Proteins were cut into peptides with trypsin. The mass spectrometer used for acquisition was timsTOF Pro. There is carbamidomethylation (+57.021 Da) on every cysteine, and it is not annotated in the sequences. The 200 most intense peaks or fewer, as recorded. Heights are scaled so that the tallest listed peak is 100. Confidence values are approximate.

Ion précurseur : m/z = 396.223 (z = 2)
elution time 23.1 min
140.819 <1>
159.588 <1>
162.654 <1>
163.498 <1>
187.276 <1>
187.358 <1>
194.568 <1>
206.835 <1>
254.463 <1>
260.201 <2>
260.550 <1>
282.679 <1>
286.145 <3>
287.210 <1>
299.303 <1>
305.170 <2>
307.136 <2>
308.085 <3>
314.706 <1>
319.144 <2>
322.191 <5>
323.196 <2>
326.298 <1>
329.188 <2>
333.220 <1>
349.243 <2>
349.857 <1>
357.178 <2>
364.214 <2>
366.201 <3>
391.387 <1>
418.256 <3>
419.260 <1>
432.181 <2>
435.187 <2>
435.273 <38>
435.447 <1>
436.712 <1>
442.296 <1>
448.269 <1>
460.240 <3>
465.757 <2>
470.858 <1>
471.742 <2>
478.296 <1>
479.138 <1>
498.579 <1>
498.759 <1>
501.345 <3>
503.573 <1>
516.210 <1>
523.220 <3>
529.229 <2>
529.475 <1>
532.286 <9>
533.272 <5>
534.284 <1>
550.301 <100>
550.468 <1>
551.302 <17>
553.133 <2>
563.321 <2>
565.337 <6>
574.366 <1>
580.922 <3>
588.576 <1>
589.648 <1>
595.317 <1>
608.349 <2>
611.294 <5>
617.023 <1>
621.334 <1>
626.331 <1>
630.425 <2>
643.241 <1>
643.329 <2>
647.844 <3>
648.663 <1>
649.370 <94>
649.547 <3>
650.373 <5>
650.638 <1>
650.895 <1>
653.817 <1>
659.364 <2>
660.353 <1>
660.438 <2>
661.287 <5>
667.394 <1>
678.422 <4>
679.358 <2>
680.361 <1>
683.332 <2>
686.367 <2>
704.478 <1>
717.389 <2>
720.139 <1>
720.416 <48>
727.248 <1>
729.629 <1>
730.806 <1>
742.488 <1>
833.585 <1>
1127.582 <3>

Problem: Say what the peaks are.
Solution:
- 322.191: y2
- 435.273: y3
- 550.301: y4
- 649.370: y5
- 357.178: b4
- 532.286: y4-18
- 533.272: y4-17
- 323.196: y2 M+1
- 551.302: y4 M+1
- 650.373: y5 M+1

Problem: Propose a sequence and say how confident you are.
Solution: AAVDLFR (99%)